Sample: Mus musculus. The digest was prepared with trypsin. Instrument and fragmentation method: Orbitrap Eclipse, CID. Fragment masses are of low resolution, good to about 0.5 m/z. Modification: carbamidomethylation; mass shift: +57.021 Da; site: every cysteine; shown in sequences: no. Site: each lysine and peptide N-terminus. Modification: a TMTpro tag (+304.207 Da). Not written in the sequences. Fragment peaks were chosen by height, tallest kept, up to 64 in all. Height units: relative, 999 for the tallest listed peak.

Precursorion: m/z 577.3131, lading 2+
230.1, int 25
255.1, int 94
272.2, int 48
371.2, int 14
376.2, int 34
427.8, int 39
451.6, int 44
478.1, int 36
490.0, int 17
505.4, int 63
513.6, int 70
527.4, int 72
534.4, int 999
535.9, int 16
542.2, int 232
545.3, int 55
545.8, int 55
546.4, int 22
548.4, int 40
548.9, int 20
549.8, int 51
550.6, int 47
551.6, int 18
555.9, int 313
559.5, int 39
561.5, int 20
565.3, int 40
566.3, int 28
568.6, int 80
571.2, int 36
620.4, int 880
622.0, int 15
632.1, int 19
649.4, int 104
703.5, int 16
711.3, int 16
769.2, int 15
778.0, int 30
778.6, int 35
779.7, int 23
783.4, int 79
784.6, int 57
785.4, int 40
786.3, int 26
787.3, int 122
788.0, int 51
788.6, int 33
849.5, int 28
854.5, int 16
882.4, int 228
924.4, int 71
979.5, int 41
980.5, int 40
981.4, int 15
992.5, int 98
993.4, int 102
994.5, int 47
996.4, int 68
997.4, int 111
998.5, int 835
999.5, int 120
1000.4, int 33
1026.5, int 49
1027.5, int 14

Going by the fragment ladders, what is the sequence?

The precursor is at m/z 577.3131, its charge is 2+, and its neutral mass is 1152.612 Da.

y-ion ladder, read starting at the C-terminus, from H2O plus a proton (19.018):
y2 272.2: +253.2 = a gap consistent with P + R
y4 534.4: +262.2 = a gap consistent with D + F, or D + M(+15.99), or M + M, or V + Y
y5 649.4: +115.0 = D
y6 778.6: +129.2 = E
Step from the final y ion to the whole peptide (MH+): 375.0 = A with the terminal +304.21

Stepping through the b ions from the N-terminus, beginning from a proton (1.007):
b1 376.2: +375.2 = A with the terminal +304.21
b2 505.4: +129.2 = E
b3 620.4: +115.0 = D
b4 783.4: +163.0 = Y
b5 882.4: +99.0 = V
b6 979.5: +97.1 = P
What remains between the final b ion and the whole peptide (MH+, less water)? 156.1 = R

Peptide matched to the spectrum: AEDYVPR, computed mass 1152.610 Da.

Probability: 0.99
Fragment ions: 534.4 (y4), 620.4 (b3), 882.4 (b5), 649.4 (y5), 255.1 (y2-NH3), 568.6 (parent-H2O(2+)), 783.4 (b4), 505.4 (b2), 272.2 (y2), 979.5 (b6), 778.6 (y6), 376.2 (b1)